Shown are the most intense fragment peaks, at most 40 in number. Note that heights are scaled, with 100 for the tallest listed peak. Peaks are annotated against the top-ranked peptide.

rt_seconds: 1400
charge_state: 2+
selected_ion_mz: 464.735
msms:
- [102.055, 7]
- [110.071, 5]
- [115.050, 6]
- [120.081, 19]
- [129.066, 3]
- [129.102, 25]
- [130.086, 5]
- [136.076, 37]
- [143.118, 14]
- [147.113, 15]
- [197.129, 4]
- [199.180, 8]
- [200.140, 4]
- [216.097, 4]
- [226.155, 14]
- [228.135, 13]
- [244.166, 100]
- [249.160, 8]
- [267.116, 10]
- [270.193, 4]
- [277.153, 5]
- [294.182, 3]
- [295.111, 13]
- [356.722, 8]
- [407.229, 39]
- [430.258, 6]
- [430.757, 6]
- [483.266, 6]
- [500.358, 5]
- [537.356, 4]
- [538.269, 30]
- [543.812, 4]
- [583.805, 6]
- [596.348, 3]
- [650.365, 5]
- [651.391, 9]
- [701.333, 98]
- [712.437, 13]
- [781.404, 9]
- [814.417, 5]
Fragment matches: 147.11 y1 +K, 244.17 y2 +P, 407.23 y3 +Y, 538.27 y4 +M, 701.33 y5 +Y, 814.42 y6 +I, 115.05 b2 +GG, 228.14 b3 +I, 129.10 y1-H2O, 130.09 y1-NH3, 226.16 y2-H2O, 200.14 a3, 249.16 internal-IY-CO, 267.12 internal-YM-CO, 277.15 internal-IY, 295.11 internal-YM, 136.08 imm(Y)
Rank 1: GGIYMYPK
Certainty: near certain
Other candidates: nothing close
Formula: C44H65N9O11S; Explained intensity: 73%; Organism: Cellulophaga lytica; Measured neutral mass: 927.455 Da

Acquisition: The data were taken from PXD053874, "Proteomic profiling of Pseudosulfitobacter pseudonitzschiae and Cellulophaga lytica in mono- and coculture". The study's record names Cellulophaga lytica and Pseudosulfitobacter pseudonitzschiae. Recorded for this sample: material: cells from agar colonies; medium: RMAR agar (1.2% agar). The enzyme used for digestion was trypsin. Measured on Orbitrap Exploris 480 (HCD).